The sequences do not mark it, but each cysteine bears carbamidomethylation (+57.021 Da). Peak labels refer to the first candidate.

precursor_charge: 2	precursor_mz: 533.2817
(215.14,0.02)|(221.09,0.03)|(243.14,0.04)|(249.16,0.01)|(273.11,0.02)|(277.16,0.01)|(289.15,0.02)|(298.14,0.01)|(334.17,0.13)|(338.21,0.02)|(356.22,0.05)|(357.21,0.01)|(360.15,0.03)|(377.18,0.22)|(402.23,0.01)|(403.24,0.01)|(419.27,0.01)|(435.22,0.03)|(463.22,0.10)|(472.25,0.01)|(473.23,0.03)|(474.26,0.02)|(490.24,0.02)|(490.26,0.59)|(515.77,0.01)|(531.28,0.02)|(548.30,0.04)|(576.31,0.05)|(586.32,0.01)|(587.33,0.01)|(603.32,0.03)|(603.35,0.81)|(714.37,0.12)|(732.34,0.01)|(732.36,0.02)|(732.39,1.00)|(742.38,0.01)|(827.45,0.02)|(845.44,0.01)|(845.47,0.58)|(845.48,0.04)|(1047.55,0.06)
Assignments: 377.18 = y3 +SDR, 490.26 = y4 +L, 603.35 = y5 +L, 732.39 = y6 +E, 845.47 = y7 +L, 221.09 = b2 +GY, 334.17 = b3 +L, 463.22 = b4 +E, 576.31 = b5 +L, 360.15 = y3-NH3, 472.25 = y4-H2O, 473.23 = y4-NH3, 586.32 = y5-NH3, 714.37 = y6-H2O, 435.22 = a4, 548.30 = a5, 243.14 = internal LE, 356.22 = internal LEL
Leading candidate: GYLELLSDR, 99%
Formula: C47H76N12O16
Calculated monoisotopic mass: 1064.5502 Da
Precursor mass error: -1.3 ppm
Matched intensity: 89%
Bonds covered: 5 of 8
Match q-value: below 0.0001
Protein: DNA gyrase subunit A (gyrA, A0A0H3C8L4)
Position in protein: 487-495
Species: Caulobacter vibrioides
Observed mass: 1064.549 Da
Stretches of unproven order: G1-Y2, S7-R9

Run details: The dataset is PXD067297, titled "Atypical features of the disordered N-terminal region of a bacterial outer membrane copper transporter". Taxonomy: Caulobacter vibrioides NA1000. The sample: strain: NA1000; medium: PYE. Peptides were generated by digestion with trypsin. Analysis was carried out on timsTOF Pro.